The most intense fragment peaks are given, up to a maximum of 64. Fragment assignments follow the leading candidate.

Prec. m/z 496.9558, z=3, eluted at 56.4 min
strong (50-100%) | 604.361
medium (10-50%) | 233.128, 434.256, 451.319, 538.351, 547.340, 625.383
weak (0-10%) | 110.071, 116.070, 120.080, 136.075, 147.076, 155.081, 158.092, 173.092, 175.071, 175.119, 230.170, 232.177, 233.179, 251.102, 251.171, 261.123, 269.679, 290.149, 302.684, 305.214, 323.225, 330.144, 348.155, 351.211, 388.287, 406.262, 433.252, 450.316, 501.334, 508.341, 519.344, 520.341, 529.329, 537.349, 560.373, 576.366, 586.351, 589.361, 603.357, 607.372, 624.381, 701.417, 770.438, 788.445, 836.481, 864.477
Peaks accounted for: 604.361 (b3); 625.383 (y3); 538.351 (y2); 434.256 (b1); 451.319 (y1); 547.340 (b2); 233.128 (int. PY-CO); 586.351 (b3-H2O); 788.445 (y4); 305.214 (intact tag); 136.075 (imm(Y)); 406.262 (a1); 155.081 (int. GP); 529.329 (b2-H2O); 836.481 (a5); 519.344 (a2); 147.076 (int. SS-CO); 520.341 (y2-H2O); 770.438 (y4-H2O); 330.144 (int. PYS-H2O); 261.123 (int. PY); 576.366 (a3); 607.372 (y3-H2O); 269.679 (y2++); 348.155 (int. PYS); 864.477 (b5); 175.071 (int. SS); 701.417 (b4); 251.102 (int. YS)
Proposed peptide: [+304.2071]-ELGPYSSK[+304.2071] (prob. 0.99)
Calculated mass: 1487.8481 Da; Mass error: -1.7 ppm; Explained intensity: 83%; Cleavages seen: 7 of 7; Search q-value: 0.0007; Protein match: Calpain-2 catalytic subunit (CAPN2, P17655); Observed mass: 1487.846 Da; Residues the ladder does not order: none

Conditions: Sample species: Homo sapiens. Cleavage enzyme: trypsin. Instrument = Orbitrap Exploris 480; fragmentation = HCD.